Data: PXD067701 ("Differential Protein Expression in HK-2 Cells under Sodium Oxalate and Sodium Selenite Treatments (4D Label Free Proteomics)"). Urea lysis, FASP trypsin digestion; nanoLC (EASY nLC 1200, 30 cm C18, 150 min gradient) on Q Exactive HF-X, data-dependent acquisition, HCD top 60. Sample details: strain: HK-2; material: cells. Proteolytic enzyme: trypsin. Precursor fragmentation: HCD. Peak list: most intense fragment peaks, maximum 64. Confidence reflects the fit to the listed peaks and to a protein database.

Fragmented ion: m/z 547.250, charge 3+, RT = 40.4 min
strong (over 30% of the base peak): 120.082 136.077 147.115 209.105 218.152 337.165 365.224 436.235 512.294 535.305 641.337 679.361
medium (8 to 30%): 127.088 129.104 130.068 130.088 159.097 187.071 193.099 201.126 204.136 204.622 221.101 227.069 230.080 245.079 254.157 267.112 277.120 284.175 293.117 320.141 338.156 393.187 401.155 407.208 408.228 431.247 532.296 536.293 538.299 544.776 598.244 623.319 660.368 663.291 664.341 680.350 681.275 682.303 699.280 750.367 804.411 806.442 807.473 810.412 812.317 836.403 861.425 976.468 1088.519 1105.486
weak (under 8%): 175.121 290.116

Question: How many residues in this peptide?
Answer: Peptide length = 13 residues.

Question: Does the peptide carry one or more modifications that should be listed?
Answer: None to report.

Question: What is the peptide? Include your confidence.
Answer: EHAMETMMFTFHK, probability 99%

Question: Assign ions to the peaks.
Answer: 120.082 is imm(F) | 679.361 is y5 | 147.115 is y1 | 129.104 is y1-H2O | 810.412 is y6 | 284.175 is y2 | 681.275 is b6-H2O | 699.280 is b6 | 532.296 is y4 | 338.156 is b3 | 130.088 is y1-NH3 | 812.317 is b7-H2O | 320.141 is b3-H2O | 267.112 is b2 | 431.247 is y3 | 598.244 is b5

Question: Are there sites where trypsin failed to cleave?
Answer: None present.